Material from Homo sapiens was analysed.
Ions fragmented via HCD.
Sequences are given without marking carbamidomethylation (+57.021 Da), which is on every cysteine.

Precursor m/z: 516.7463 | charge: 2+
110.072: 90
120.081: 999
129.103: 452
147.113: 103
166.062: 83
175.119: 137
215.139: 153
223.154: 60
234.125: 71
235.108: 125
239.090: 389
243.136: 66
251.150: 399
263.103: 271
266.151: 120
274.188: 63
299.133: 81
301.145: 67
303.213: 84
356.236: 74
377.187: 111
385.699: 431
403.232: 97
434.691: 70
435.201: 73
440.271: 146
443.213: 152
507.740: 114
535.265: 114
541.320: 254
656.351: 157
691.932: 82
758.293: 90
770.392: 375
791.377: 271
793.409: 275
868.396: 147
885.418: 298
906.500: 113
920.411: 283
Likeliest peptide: FDNDTHRK
Confidence: secure, 99%
Not ruled out: nothing close
Mods: none
Calculated monoisotopic mass: 1031.4785 Da
Intensity explained: 58%
Bond coverage: 7 of 7
Source protein: EGF-like repeat and discoidin I-like domain-containing protein 3 (EDIL3, O43854)
Species: Homo sapiens
Observed mass: 1031.478 Da
Annotated peaks: imm H at 110.072; imm F at 120.081; y1-H2O at 129.103; y1 at 147.113; a2 at 235.108; b2 at 263.103; y2 at 303.213; y6-NH3++ at 377.187; y6++ at 385.699; b7-H2O++ at 434.691; y3 at 440.271; y7++ at 443.213; precursor-H2O++ at 507.740; y4 at 541.320; y5 at 656.351; y6 at 770.392; y7-NH3 at 868.396; y7 at 885.418